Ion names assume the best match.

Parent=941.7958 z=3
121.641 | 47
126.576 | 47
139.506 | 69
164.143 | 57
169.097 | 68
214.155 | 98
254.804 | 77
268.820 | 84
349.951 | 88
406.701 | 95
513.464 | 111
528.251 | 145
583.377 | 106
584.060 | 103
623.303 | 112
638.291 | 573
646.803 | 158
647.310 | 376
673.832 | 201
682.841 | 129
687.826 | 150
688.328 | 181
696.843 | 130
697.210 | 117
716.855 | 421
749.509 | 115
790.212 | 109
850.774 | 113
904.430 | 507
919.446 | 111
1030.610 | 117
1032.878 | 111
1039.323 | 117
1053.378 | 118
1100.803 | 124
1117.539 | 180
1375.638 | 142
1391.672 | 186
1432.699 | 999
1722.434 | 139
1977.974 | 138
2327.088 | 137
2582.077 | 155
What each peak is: 904.430 y7, 1117.539 y9, 1432.699 y12, 716.855 y12^2, 646.803 b12^2, 1391.672 b13, 528.251 b10-17^2, 638.291 b12-17^2, 687.826 b13-17^2, 214.155 a2, 169.097 int PA, 688.328 b13-17^2 iso1
Call: QLLDHAAEHGYGVPAFNVNNLEQMR
Assignment confidence: low
Not ruled out: nothing close
Observed mass: 2822.366 Da

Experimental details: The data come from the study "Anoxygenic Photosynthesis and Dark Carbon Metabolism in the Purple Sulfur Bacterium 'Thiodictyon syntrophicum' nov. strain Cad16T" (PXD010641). Sample from Candidatus Thiodictyon syntrophicum str. Cad16. Conditions of this sample: strain: Cad16T; genome: GCA_002813775.1; material: cells from in situ dialysis bag culture; medium: autotrophic Pfennig's medium II; setting: Lake Cadagno chemocline, in situ. Digestion enzyme: trypsin. Precursors were fragmented using HCD; instrument: Q Exactive.